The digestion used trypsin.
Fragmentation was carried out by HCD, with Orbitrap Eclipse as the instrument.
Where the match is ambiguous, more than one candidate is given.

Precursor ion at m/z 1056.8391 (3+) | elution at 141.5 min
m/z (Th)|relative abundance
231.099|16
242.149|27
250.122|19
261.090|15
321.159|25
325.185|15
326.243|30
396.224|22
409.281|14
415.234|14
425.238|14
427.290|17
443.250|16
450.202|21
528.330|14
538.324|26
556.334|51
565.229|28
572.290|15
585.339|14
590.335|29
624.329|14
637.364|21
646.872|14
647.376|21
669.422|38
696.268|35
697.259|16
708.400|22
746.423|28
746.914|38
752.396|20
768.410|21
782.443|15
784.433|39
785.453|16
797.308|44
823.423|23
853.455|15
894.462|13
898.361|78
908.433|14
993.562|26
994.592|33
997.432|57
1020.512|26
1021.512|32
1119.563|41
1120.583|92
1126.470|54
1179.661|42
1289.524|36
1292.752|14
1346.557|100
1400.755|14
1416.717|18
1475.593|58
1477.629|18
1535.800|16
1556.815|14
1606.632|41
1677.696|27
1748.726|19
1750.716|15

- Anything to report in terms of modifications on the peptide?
  No, none to report.

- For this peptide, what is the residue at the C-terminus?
  K, that is, lysine.

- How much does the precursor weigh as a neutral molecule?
  It comes to 3167.495 Da, via (m/z − 1.00728) × 3.

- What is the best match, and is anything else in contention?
  VIITEIDPINALQAAMEGYEVTTMDEACK
ID confidence: secure, 99%

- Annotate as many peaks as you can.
  231.099 (internal TE), 242.149 (internal LQ), 250.122 (y2), 261.090 (internal ME), 321.159 (y3), 325.185 (internal PIN), 326.243 (b3), 396.224 (internal PINA), 409.281 (b4-H2O), 427.290 (b4), 450.202 (y4), 538.324 (b5-H2O), 556.334 (b5), 565.229 (y5), 637.364 (internal PINALQ), 669.422 (b6), 696.268 (y6), 784.433 (b7), 797.308 (y7), 898.361 (y8), 994.592 (b9), 997.432 (y9), 1126.470 (y10), 1179.661 (b11), 1289.524 (y11), 1292.752 (b12), 1346.557 (y12), 1475.593 (y13), 1606.632 (y14), 1677.696 (y15), 1748.726 (y16)